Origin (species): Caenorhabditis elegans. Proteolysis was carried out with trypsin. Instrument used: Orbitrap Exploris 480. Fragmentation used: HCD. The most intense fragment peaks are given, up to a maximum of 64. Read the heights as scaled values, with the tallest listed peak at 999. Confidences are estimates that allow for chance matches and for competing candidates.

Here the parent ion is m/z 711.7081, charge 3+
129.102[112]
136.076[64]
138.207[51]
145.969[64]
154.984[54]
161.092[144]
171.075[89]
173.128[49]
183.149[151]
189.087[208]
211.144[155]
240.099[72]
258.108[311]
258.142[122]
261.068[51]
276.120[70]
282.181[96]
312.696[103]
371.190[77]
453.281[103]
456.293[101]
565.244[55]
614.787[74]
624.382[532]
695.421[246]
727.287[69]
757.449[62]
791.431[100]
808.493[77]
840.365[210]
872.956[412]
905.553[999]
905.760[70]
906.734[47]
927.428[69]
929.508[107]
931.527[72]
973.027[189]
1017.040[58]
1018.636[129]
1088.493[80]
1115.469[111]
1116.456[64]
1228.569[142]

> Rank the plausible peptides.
{"TSSIYDSSHHIPLAPAPIAR": 0.99}

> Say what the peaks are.
136.076 = Imm-Y, 161.092 = a(2), 171.075 = b(2)-H2O, 183.149 = int IP-CO, 189.087 = b(2), 211.144 = int IP, 258.108 = b(3)-H2O, 276.120 = b(3), 282.181 = int PLA, 312.696 = y(6)++, 371.190 = b(4)-H2O, 453.281 = y(9)++, 456.293 = y(4), 614.787 = b(11)++, 624.382 = y(6), 695.421 = y(7), 791.431 = y(15)++, 808.493 = y(8), 872.956 = y(16)++, 905.553 = y(9), 929.508 = y(17)++, 973.027 = y(18)++, 1018.636 = y(10), 1115.469 = b(10), 1228.569 = b(11)

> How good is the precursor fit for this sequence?
The error is +0.5 ppm, given a calculated m/z of 711.7078.

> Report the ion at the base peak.
m/z 905.553 = y(9); the last 9 residues (PLAPAPIAR), charge 1+.

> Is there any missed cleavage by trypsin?
Count: 0.

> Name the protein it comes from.
Protein kinase domain-containing protein (CELE_T12G3.2, D3YT30), residues 857 to 876.